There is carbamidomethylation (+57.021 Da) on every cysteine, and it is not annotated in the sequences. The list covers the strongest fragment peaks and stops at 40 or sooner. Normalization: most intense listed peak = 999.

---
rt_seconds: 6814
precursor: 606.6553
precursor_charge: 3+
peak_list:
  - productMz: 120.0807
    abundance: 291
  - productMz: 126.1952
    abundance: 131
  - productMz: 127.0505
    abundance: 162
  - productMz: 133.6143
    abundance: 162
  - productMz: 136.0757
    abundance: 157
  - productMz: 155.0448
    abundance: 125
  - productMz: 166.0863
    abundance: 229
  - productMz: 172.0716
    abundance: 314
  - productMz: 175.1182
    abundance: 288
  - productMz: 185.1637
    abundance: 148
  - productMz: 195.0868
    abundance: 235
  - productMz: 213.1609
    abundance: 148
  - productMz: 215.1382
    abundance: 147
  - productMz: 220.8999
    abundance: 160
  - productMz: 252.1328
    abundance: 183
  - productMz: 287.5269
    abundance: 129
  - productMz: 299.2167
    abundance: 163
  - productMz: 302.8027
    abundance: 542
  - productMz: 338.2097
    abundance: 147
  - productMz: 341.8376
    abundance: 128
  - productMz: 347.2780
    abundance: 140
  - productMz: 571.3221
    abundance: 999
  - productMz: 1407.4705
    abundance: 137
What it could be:
- GNLGEIGHIQIDPLGER - tentative, 60%
- something else - tentative, 40%
Measured neutral mass: 1816.944 Da
Assignments: y5 571.3221, b2 172.0716, y1 175.1182, b2-NH3 155.0448

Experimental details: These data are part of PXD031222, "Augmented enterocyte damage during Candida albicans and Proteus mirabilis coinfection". The study's record names Candida albicans and Proteus mirabilis HI4320. Sample details: strain: HI4320; medium: KBM cell culture medium; treatment: none (unconditioned medium); time: 5 h. The peptides result from digestion with trypsin. MS instrument: Q Exactive HF.